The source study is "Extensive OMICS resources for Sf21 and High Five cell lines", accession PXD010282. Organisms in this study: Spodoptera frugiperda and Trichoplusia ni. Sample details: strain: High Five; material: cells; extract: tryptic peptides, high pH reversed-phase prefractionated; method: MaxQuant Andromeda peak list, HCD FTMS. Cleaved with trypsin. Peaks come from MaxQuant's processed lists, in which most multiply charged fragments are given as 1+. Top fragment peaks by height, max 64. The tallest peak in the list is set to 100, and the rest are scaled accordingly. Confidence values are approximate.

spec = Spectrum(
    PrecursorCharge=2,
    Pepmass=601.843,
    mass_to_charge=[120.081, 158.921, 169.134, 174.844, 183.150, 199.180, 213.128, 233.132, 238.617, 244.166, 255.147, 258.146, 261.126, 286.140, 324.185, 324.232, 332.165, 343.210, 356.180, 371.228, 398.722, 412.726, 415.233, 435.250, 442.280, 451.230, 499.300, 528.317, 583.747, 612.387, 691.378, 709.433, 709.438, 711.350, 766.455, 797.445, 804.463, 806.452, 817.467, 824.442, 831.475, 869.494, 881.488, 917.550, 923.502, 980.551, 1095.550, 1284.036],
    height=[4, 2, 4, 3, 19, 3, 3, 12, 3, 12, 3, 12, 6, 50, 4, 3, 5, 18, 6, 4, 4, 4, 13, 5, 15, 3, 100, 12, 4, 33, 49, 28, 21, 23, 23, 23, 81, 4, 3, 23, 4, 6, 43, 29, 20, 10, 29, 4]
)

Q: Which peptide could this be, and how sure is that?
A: DGLILYLGNPK
Probability: 99%

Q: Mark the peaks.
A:
| m/z | ion |
|---|---|
| 244.166 | y2 |
| 258.146 | a3 |
| 286.140 | b3 |
| 415.233 | y4 |
| 528.317 | y5 |
| 691.378 | y6 |
| 804.463 | y7 |
| 917.550 | y8 |

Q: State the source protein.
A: Laminin subunit alpha isoform X1 (LOC118263853, A0A9R0F4E5, Spodoptera frugiperda), residues 2697 to 2707 (shared; other genes: 2).

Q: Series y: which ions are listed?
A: y2, y4, y5, y6, y7 and y8.